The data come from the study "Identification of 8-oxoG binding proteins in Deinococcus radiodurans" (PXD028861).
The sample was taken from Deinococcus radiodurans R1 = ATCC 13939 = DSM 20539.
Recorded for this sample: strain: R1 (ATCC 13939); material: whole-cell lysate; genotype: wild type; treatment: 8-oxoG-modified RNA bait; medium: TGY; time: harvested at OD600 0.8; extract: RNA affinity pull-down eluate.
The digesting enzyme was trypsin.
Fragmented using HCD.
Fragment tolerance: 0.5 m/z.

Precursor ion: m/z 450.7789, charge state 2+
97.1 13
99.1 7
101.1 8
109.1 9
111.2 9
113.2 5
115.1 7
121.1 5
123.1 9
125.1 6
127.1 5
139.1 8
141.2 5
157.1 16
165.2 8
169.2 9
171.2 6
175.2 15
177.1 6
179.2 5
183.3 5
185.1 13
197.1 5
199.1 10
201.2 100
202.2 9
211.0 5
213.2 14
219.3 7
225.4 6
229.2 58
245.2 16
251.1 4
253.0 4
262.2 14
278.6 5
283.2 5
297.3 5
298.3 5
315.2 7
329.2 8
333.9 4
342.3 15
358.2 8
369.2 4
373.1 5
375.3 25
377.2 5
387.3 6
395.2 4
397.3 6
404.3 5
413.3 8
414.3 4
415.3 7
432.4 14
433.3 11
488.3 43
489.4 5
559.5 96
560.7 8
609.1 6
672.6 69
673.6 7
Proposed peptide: DLLALISR
Conf.: very high, 99%
Molecular formula: C40H73N11O12
Calculated monoisotopic mass: 899.5440 Da
Error: -0.9 ppm
Intensity explained: 61%
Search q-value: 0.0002
From protein: Phospho-2-dehydro-3-deoxyheptonate aldolase/chorismate mutase (DR_1001, Q9RVM6)
Position in protein: 30-37
Measured neutral mass: 899.543 Da
Stretches of unproven order: D1-L2
Ion assignments: 157.1: y1-H2O; 175.2: y1; 201.2: a2; 229.2: b2; 245.2: y2-NH3; 262.2: y2; 342.3: b3; 358.2: y3-NH3; 375.3: y3; 395.2: b4-H2O; 413.3: b4; 488.3: y4; 489.4: y4 M+1; 559.5: y5; 560.7: y5 M+1; 672.6: y6; 673.6: y6 M+1